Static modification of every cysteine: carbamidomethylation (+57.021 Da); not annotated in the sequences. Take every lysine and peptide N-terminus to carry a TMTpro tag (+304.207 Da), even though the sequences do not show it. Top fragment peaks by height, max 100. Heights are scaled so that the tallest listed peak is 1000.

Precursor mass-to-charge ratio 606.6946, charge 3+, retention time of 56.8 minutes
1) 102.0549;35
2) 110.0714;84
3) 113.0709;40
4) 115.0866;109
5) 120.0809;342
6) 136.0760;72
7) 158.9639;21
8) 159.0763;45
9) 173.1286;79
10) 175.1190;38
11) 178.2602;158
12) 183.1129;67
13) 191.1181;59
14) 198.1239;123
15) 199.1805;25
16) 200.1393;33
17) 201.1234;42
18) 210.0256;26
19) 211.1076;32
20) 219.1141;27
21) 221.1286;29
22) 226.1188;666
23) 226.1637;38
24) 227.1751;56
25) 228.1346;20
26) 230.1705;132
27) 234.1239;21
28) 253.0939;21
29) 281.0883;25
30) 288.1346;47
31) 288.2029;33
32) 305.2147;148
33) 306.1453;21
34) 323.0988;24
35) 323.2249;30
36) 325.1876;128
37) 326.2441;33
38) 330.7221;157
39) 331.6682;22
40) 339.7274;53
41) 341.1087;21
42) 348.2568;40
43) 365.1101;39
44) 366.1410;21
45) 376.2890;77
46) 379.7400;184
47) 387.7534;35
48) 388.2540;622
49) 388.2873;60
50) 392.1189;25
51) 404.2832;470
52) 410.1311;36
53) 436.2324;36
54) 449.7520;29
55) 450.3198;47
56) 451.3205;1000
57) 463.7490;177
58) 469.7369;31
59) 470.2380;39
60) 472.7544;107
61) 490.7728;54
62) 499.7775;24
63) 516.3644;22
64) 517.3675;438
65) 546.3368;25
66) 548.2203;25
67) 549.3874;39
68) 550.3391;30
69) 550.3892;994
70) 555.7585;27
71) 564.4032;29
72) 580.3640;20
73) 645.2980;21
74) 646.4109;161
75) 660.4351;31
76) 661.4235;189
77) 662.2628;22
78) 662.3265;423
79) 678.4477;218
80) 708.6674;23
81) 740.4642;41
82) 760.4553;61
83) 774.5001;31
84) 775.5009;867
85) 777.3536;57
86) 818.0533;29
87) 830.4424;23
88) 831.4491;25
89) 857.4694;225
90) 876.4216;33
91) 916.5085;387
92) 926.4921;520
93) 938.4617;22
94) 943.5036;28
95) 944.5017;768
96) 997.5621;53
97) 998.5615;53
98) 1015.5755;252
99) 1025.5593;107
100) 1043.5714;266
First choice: VLED(-h2o)NSVPQVK (high)
Precursor error: +4.2 ppm; Matched intensity: 70%; Backbone bonds with an ion: 9 of 10; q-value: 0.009; From protein: Pyruvate dehydrogenase E1 component subunit beta, mitochondrial (Pdhb, Q9D051); Protein positions: 337-347; Protein's organism: Mus musculus; Residues the ladder does not order: D4-N5
Peak labels: Imm-E at 102.0549, int PQ-CO at 198.1239, int QV-CO at 200.1393, int PQ at 226.1188, y1++ at 226.1637, int QV at 228.1346, intact tag at 305.2147, int ED(-h2o)N-H2O at 323.0988, int VPQ at 325.1876, y3++ at 339.7274, int ED(-h2o)N at 341.1087, a1 at 376.2890, y4-NH3++ at 379.7400, y4++ at 388.2540, b1 at 404.2832, y1 at 451.3205, b2 at 517.3675, y2 at 550.3892, b3 at 646.4109, y3-H2O at 660.4351, y3-NH3 at 661.4235, y3 at 678.4477, y4 at 775.5009, b5 at 857.4694, a6 at 916.5085, b6-H2O at 926.4921, b6 at 944.5017, a7 at 1015.5755, b7-H2O at 1025.5593, b7 at 1043.5714

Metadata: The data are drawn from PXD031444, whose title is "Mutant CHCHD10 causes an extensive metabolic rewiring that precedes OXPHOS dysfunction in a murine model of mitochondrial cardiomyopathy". This one is from Mus musculus. The sample: material: heart. Proteins were proteolysed with trypsin. The instrument was Orbitrap Fusion Lumos, and the fragmentation method was HCD.